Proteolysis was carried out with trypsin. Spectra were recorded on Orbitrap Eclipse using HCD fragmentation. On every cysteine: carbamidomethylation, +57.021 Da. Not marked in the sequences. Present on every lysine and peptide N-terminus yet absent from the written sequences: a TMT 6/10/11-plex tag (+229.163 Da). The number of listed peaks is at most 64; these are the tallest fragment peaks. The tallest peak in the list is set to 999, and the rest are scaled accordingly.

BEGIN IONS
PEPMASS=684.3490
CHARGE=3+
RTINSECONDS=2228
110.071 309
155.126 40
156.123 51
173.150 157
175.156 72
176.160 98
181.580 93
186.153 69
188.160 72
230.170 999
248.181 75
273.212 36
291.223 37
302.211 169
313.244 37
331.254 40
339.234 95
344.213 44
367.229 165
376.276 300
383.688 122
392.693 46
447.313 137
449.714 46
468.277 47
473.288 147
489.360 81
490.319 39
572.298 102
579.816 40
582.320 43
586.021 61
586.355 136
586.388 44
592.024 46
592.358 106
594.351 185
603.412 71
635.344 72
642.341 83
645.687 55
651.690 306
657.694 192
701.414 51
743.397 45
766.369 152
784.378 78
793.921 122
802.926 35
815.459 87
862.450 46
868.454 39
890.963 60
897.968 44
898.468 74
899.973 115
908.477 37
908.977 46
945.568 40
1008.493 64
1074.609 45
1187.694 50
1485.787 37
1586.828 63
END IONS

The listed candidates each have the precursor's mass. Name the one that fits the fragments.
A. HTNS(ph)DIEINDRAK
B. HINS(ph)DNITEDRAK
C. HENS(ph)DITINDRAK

A, that is, HTNS(ph)DIEINDRAK.

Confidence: near certain
Peak labels:
- 376.28: y1
- 447.31: y2
- 603.41: y3
- 302.21: y3^2+
- 945.57: y6
- 473.29: y6^2+
- 1074.61: y7
- 1187.69: y8
- 594.35: y8^2+
- 367.23: b1
- 468.28: b2
- 582.32: b3
- 586.39: y3-NH3
- 701.41: y4-NH3
- 815.46: y5-NH3
- 1485.79: y11-H3PO4
- 743.40: y11-H3PO4^2+
- 1586.83: y12-H3PO4
- 793.92: y12-H3PO4^2+
- 766.37: b5-H3PO4
- 383.69: b5-H3PO4^2+
- 1008.49: b7-H3PO4
- 339.23: a1
- 651.69: p-H3PO4^3+
- 110.07: immonium H
- 230.17: tag ion